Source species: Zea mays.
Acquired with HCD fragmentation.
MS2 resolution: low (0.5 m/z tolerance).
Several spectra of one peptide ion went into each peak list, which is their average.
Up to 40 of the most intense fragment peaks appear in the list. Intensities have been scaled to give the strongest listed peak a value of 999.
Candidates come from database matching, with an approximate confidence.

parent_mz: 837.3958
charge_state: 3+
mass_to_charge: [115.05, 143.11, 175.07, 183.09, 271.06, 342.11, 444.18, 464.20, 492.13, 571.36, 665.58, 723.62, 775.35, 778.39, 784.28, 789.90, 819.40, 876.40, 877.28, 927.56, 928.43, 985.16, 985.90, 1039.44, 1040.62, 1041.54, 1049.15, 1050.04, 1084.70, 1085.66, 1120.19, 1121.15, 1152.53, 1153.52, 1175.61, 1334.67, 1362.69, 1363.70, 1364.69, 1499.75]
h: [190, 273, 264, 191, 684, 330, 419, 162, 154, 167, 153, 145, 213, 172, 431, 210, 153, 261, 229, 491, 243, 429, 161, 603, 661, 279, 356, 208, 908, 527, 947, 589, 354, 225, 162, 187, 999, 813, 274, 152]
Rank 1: AAQAAQ(deam)DGC(cam)HHPIIYTSEDVVAR (very strong, 98%)
Modified residues: deamidation on Q6 and carbamidomethylation on C9; Formula: C106H164N32O37S; Share of listed intensity explained: 70%; Cleavages seen: 15 of 22
Assignments: a2 (115.05) | b2 (143.11) | y1 (175.07) | b3 (271.06) | b4 (342.11) | y4 (444.18) | y19^3+ (723.62) | y7 (775.35) | y14^2+ (819.40) | y8 (876.40) | y16^2+ (927.56) | y17^2+ (985.16) | y9 (1039.44) | y18-18^2+ (1040.62) | y18^2+ (1049.15) | y19^2+ (1084.70) | y20^2+ (1120.19) | y10 (1152.53) | y10 isotope (1153.52) | y21-18^2+ (1175.61) | y12 (1362.69) | y12 isotope (1363.70) | y13 (1499.75)